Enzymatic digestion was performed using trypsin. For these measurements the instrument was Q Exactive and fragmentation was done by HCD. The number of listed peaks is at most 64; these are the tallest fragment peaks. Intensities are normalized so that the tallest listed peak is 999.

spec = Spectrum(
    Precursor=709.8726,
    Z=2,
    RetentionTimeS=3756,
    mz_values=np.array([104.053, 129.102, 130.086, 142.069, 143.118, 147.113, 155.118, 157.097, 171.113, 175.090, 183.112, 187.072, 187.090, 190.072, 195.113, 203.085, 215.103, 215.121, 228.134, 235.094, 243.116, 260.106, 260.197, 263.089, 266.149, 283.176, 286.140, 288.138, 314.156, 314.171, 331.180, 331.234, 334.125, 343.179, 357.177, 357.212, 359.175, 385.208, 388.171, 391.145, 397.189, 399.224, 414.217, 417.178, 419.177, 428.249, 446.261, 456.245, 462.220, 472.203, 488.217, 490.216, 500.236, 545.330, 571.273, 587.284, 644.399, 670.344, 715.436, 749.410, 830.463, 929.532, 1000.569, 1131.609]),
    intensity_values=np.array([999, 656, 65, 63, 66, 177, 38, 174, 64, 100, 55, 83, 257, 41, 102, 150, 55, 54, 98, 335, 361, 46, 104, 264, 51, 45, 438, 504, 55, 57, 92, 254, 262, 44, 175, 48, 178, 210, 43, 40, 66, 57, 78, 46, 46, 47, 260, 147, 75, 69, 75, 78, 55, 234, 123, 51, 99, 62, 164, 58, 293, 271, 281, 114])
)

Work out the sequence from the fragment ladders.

The precursor appears at m/z 709.8726 with charge 2+; its neutral mass is 1417.731 Da.

With water plus a proton (19.018) as the starting point, the y ladder from the C-terminus reads:
y1 147.113: +128.095 = K
y2 260.197: +113.084 = L/I
y3 331.234: +71.037 = A
y4 446.261: +115.027 = D
y5 545.330: +99.069 = V
y6 644.399: +99.069 = V
y7 715.436: +71.037 = A
y8 830.463: +115.027 = D
y9 929.532: +99.069 = V
y10 1000.569: +71.037 = A
y11 1131.609: +131.040 = M
Whole peptide (MH+) minus the last y ion: 287.13 = maybe M + R, or T + W; order not shown

The b-ion series, read from the N-terminus, with a start of 1.007 (one proton):
b(n) 157.097: +156.090 = maybe R, or G + V; order not shown
b(n) 288.138: +131.041 = M
b(n) 419.177: +131.039 = M
b(n) 490.216: +71.039 = A

These singly charged ions give only part of the sequence: {156.090}MMAVDAVVDALK. Read L as L or I.

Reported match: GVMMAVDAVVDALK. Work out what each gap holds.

156.090: GV, 156.090 by calculation
Calculated mass 1417.731 Da; observed 1417.731 Da.

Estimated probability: 99%
Marked peaks:
m/z 147.113: y1
m/z 260.197: y2
m/z 331.234: y3
m/z 446.261: y4
m/z 545.330: y5
m/z 644.399: y6
m/z 715.436: y7
m/z 830.463: y8
m/z 929.532: y9
m/z 1000.569: y10
m/z 1131.609: y11
m/z 157.097: b2
m/z 288.138: b3
m/z 419.177: b4
m/z 490.216: b5
m/z 130.086: y1-NH3
m/z 428.249: y4-H2O
m/z 472.203: b5-H2O
m/z 571.273: b6-H2O
m/z 129.102: a2
m/z 462.220: a5
m/z 143.118: int. AV-CO
m/z 171.113: int. AV
m/z 175.090: int. MA-CO
m/z 187.072: int. DA
m/z 203.085: int. MA
m/z 215.103: int. VD
m/z 235.094: int. MM-CO
m/z 263.089: int. MM
m/z 286.140: int. AVD
m/z 314.171: int. VVD
m/z 334.125: int. MMA
m/z 357.177: int. AVDA
m/z 385.208: int. VDAV
m/z 399.224: int. VDAL
m/z 417.178: int. MAVD
m/z 104.053: imm M